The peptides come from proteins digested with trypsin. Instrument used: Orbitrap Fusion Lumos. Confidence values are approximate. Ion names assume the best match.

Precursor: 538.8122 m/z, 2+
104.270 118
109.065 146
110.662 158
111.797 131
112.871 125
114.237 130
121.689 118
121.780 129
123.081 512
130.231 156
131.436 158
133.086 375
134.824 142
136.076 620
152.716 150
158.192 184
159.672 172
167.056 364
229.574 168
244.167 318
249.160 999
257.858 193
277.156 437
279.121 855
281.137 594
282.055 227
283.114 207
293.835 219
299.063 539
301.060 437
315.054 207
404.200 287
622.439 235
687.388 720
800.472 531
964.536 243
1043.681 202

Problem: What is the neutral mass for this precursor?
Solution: With 1.00728 as the proton mass, (m/z − 1.00728) × 2 = 1075.610 Da.

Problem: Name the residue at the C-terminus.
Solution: K, that is, lysine.

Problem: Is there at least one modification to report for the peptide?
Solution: Yes. On the peptide: carbamidomethylation on C7.

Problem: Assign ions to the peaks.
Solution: 249.160 a2, 687.388 y6, 136.076 immonium Y, 800.472 y7, 277.156 b2, 244.167 y2, 404.200 y3

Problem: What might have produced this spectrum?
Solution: IYIGLIC[+57.0215]PK
Confidence in the match: 0.98

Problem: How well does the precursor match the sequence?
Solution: We calculate m/z 538.8123, so the error is -0.1 ppm.

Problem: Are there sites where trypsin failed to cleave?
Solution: No, none.

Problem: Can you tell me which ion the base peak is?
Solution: What appears at m/z 249.160 is a2, namely the first 2 residues (IY), charge 1+, minus CO.